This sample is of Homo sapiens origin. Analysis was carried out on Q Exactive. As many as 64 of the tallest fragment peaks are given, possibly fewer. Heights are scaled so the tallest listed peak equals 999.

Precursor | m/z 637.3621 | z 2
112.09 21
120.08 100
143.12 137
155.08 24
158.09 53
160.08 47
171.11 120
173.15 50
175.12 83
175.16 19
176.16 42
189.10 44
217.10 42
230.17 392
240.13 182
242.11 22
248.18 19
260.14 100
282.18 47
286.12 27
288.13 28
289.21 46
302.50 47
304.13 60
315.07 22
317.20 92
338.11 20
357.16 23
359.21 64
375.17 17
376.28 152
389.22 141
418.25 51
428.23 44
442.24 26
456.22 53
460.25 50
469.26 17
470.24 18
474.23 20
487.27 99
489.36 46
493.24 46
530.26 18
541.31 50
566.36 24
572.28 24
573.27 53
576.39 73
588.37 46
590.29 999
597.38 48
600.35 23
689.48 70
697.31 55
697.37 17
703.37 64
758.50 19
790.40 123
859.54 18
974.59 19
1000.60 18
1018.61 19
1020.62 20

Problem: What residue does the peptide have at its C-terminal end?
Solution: K (lysine).

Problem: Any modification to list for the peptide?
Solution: Yes. Mods: a TMT 6/10/11-plex tag on the N-terminus, phosphorylation on S3 and a TMT 6/10/11-plex tag on K7.

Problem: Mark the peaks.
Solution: [(230.17, "whole tag"), (289.21, "a1"), (317.20, "b1"), (376.28, "y1"), (418.25, "b2"), (487.27, "b3-H3PO4"), (489.36, "y2"), (576.39, "y3"), (588.37, "prec-H3PO4 2+"), (600.35, "b4-H3PO4"), (689.48, "y4"), (758.50, "y5-H3PO4"), (859.54, "y6-H3PO4")]

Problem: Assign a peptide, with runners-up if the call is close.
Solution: [TMT6plex]-STS[Phospho]LSLK[TMT6plex], 98%

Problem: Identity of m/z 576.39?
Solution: m/z 576.39 is identified as y3, representing the last 3 residues (SLK), charge 1+.

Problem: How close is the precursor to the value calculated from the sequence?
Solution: Calc. m/z 637.3621, error 0.0 ppm.